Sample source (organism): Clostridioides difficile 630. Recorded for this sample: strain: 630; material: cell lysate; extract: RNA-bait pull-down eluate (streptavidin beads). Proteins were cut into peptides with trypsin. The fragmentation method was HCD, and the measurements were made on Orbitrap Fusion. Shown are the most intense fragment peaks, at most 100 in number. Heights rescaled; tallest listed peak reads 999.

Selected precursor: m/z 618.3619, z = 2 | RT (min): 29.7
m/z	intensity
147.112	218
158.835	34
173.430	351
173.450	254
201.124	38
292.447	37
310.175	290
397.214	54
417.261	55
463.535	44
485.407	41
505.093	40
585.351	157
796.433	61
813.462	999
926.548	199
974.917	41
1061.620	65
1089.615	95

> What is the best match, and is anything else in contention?
1. RIFPAIDIYK | 0.99

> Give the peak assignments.
  147.112 y1
  310.175 y2
  417.261 b3
  585.351 b5
  796.433 b7-NH3
  813.462 b7
  926.548 b8
  1061.620 a9
  1089.615 b9

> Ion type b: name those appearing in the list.
b3, b5, b7, b8 and b9.